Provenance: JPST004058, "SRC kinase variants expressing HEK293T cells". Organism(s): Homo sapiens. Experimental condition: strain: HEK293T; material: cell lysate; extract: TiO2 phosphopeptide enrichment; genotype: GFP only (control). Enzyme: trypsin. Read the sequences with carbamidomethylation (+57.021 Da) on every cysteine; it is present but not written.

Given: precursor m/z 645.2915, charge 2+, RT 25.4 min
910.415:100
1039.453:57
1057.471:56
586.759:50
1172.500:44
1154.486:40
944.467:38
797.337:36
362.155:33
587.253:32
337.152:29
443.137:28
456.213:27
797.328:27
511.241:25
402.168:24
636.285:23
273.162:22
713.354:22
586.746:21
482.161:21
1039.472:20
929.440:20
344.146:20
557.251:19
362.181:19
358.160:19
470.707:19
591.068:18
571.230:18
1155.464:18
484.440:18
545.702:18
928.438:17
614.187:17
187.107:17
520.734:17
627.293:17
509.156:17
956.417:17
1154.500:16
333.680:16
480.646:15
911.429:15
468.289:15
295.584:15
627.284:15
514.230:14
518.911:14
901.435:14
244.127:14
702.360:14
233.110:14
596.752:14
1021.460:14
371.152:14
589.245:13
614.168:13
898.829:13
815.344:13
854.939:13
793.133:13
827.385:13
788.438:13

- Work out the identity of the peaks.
  y2 at 233.110, y3 at 362.155, y8 at 944.467, b5 at 589.245, b7 at 815.344, b8 at 928.438, b9 at 1057.471, b10 at 1172.500, b10^2 at 586.746, y3-H2O at 344.146, b4-H2O at 443.137, b5-H2O at 571.230, b7-H2O at 797.328, b8-H2O at 910.415, b9-H2O at 1039.453, b9-NH3^2 at 520.734, b10-H2O at 1154.486, b10-NH3 at 1155.464, precursor-H2O^2 at 636.285, int IED at 358.160, b8+i at 929.440

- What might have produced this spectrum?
  ESEDKPEIEDV (very high, 99%)

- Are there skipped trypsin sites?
  No missed sites.